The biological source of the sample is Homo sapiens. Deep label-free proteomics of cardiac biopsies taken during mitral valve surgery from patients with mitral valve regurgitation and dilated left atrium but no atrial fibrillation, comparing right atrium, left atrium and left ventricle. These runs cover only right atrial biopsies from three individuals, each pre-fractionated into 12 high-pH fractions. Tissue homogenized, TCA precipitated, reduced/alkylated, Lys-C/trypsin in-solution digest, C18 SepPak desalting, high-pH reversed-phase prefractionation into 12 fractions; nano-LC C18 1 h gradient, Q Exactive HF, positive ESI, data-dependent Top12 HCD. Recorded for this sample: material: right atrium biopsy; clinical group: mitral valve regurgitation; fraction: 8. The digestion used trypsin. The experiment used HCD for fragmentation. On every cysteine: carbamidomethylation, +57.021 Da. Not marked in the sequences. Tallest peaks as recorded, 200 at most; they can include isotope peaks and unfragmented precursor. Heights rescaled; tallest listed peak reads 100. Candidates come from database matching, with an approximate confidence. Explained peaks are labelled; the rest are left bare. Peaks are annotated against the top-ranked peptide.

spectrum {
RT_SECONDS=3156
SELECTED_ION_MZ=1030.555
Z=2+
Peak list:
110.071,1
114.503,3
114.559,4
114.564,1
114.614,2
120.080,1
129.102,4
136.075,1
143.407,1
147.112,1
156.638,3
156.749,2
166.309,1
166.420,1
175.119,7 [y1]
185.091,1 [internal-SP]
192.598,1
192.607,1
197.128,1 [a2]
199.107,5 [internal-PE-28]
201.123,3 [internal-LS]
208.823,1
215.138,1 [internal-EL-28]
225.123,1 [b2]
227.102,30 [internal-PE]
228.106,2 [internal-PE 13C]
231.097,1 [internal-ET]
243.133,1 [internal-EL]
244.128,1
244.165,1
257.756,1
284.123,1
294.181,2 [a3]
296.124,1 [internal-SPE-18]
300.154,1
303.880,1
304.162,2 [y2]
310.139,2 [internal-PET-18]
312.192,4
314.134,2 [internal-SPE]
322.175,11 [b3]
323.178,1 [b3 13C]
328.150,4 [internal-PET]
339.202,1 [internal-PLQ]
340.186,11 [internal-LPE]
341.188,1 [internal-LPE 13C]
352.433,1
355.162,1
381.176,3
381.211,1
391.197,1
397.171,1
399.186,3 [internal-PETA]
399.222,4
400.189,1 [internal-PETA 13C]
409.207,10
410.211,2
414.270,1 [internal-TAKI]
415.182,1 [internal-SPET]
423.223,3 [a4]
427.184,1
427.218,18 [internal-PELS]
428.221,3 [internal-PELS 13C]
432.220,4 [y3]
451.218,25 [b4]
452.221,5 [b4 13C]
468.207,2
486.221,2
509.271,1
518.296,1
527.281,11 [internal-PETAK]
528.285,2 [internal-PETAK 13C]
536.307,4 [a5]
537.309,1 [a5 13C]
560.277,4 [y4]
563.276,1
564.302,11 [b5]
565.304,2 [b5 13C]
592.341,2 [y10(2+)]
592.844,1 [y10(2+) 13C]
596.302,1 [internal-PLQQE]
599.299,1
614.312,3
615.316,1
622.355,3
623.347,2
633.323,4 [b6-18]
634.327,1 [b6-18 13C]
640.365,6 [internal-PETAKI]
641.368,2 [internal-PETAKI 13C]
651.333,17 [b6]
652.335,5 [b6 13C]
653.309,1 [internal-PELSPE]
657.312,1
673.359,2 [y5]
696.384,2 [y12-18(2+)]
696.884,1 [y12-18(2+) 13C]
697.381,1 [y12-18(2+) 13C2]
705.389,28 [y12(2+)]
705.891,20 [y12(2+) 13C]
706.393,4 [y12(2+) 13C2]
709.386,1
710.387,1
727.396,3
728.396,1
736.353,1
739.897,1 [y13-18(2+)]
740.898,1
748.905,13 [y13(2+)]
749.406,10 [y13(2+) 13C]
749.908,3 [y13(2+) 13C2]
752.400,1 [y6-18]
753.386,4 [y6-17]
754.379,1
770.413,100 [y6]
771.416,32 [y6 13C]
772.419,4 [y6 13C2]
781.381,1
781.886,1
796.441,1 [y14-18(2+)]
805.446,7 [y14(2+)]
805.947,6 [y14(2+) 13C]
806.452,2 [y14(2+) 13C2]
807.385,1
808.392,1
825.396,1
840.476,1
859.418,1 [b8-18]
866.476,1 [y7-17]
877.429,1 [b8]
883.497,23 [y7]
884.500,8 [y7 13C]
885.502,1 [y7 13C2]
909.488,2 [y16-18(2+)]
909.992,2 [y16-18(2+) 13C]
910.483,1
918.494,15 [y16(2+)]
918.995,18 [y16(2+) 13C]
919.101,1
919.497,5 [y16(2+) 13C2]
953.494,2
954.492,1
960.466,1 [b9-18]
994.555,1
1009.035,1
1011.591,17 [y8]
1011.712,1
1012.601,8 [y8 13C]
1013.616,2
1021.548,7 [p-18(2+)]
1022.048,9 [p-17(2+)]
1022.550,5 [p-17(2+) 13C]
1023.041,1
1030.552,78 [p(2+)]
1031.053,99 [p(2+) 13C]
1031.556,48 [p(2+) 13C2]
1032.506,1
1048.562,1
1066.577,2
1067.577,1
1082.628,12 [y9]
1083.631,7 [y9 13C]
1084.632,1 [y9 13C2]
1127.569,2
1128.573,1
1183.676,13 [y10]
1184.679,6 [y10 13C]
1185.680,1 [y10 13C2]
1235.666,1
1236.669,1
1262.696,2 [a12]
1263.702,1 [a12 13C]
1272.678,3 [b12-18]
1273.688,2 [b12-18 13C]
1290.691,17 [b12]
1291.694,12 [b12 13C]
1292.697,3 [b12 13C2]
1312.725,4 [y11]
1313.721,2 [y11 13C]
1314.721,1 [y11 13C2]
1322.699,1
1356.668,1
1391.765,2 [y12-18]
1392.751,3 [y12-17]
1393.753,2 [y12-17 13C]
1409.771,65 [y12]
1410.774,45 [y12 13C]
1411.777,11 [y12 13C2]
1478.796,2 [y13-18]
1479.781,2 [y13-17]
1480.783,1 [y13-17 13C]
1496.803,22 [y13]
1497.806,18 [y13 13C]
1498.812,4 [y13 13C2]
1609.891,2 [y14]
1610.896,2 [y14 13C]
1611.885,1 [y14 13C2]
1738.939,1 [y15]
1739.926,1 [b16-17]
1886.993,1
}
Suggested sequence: [Gln->pyro-Glu]-QLPELSPETAKIPLQQER - 0.99
Mods: cyclisation to pyroglutamate on the N-terminus; Molecular formula: C91H150N24O30; Calculated monoisotopic mass: 2059.0950 Da; Share of listed intensity explained: 91%; Source protein: Isoform 10 of Sorbin and SH3 domain-containing protein 2 (SORBS2, O94875-10); Residues: 131-148; Protein's organism: Homo sapiens; Precursor neutral mass: 2059.095 Da; Order not shown by the fragments: Q1-L2